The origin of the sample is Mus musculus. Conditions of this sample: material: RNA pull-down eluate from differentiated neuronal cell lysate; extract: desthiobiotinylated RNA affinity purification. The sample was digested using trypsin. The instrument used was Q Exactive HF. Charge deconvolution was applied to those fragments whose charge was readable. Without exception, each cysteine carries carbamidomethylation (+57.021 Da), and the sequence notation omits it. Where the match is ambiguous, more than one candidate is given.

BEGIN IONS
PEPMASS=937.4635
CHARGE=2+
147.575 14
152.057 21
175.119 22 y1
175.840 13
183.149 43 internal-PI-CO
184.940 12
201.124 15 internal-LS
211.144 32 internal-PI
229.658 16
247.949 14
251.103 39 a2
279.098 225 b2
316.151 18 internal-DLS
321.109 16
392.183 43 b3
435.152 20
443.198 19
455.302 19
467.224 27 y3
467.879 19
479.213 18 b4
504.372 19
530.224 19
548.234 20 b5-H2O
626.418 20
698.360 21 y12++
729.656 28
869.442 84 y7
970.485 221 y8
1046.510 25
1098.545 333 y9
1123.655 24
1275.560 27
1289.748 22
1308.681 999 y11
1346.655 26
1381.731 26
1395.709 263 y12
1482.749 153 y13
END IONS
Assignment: YDLSSPIQTTSTLYER
Est. probability: 99%
PTMs: none
Error: +1.0 ppm
Explained intensity: 86%
Cleavages seen: 9 of 15
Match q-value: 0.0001
Measured neutral mass: 1872.912 Da
Order not fixed by the main ion series: Y1-D2, P6-I7, T10-L13, Y14-E15